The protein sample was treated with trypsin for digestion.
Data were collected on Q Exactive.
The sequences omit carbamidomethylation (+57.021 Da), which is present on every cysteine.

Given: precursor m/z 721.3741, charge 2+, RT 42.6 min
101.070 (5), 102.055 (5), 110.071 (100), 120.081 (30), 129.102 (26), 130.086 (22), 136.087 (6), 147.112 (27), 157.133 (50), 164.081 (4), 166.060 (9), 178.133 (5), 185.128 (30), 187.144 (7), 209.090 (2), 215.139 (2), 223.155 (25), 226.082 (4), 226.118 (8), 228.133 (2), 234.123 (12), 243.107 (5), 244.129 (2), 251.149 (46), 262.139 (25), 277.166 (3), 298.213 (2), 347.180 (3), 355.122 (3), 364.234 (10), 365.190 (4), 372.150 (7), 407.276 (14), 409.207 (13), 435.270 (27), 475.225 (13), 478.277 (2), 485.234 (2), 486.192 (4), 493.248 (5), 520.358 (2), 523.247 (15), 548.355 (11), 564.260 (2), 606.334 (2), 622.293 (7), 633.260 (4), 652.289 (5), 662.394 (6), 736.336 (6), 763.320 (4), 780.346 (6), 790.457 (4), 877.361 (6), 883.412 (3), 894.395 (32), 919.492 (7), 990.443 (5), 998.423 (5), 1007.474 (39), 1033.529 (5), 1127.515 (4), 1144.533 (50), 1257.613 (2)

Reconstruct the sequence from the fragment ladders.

The neutral mass is 1440.734 Da for the 2+ precursor at m/z 721.3741.

In the y series, reading runs from the C-terminus and begins at water plus a proton (19.018):
y1 147.112: +128.094 = K
y2 262.139: +115.027 = D
y3 409.207: +147.068 = F
y4 523.247: +114.040 = N
y5 652.289: +129.042 = E
y6 780.346: +128.057 = Q
y7 894.395: +114.049 = N
y8 1007.474: +113.079 = L/I
y9 1144.533: +137.059 = H
y10 1257.613: +113.080 = L/I
Whole peptide (MH+) minus the last y ion: 184.13 = maybe A + L/I; order not shown

Series: b; read from: N-terminus; start: a proton (1.007):
b2 185.128: +184.121 = maybe A + L/I; order not shown
b3 298.213: +113.085 = L/I
b4 435.270: +137.057 = H
b5 548.355: +113.085 = L/I
b6 662.394: +114.039 = N
b7 790.457: +128.063 = Q
b8 919.492: +129.035 = E
b9 1033.529: +114.037 = N
Mass difference, last b ion to MH+ minus H2O: 390.20 = an open gap

What the steps support is [184.121 Da]LHLNQENFDK; they leave the rest open. L is written for L/I.

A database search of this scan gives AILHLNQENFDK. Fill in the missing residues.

184.121 = AI (calculated 184.121)
Total: 1440.736 Da calculated, 1440.734 Da from the precursor.

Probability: 99%
Fragment annotation: immonium Q = 101.070, immonium E = 102.055, immonium H = 110.071, immonium F = 120.081, y1-H2O = 129.102, y1-NH3 = 130.086, y1 = 147.112, a2 = 157.133, b2 = 185.128, int. LH-CO = 223.155, int. LN = 228.133, int. NQ = 243.107, y2-H2O = 244.129, int. LH = 251.149, y2 = 262.139, b3 = 298.213, int. ILH = 364.234, int. HLN = 365.190, int. NQE = 372.150, a4 = 407.276, y3 = 409.207, b4 = 435.270, int. LHLN = 478.277, int. LNQE = 485.234, int. NQEN = 486.192, int. HLNQ = 493.248, a5 = 520.358, y4 = 523.247, b5 = 548.355, y9-NH3^2+ = 564.260, y5 = 652.289, b6 = 662.394, y6-NH3 = 763.320, y6 = 780.346, b7 = 790.457, y7-NH3 = 877.361, y7 = 894.395, b8 = 919.492, y8-NH3 = 990.443, y8 = 1007.474, b9 = 1033.529, y9-NH3 = 1127.515, y9 = 1144.533, y10 = 1257.613